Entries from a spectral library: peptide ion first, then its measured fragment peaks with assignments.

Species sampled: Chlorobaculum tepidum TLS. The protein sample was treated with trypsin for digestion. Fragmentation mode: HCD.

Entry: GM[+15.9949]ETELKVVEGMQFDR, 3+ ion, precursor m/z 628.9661
183.1485 (5)
185.0923 (6)
187.1072 (27)
188.0370 (31)
199.1436 (5) internal VV
201.1227 (11)
203.1023 (5) internal ET-CO
205.0636 (30) b2
213.0866 (11) internal ET-H2O
215.1385 (6)
231.0970 (17) internal ET
242.1141 (5)
242.1855 (17) internal LK
270.1078 (15) b3-CH4SO
273.1192 (6) y2-NH3
286.1758 (7)
288.2026 (42)
300.1007 (7)
324.1187 (7)
334.1064 (9) b3
342.1286 (16) internal ETE-H2O
344.1806 (5) internal TEL
360.1393 (14) internal ETE
411.7213 (9)
420.7265 (9)
437.2134 (26) y3
438.7269 (6)
460.2508 (5)
470.2969 (5) internal ELKV
522.2377 (6)
548.2460 (13) y4-NH3
565.2736 (31) y4
571.3441 (8)
604.8085 (9) y10²⁺
607.6339 (6) prec-CH4SO³⁺
613.2830 (9) b6-CH4SO
661.3502 (9) y11²⁺
677.2851 (5) b6
682.3764 (9)
696.3124 (15) y5
699.3209 (6)
700.3877 (8)
753.3348 (83) y6
760.3725 (8)
776.3929 (8) y13²⁺
799.4572 (5)
806.4295 (7)
831.9092 (10) y14-H2O²⁺
840.4473 (8) b8-CH4SO
840.9176 (15) y14²⁺
864.3692 (11) y7-H2O
869.4290 (9)
870.4266 (16)
882.3770 (100) y7
904.4454 (17) b8
907.4764 (6)
970.4758 (10)
971.4750 (23)
981.4459 (83) y8
1043.4631 (9)
1070.5393 (10)
1080.5149 (59) y9
1208.6078 (17) y10
1321.6932 (7) y11
Match confidence: secure, 99%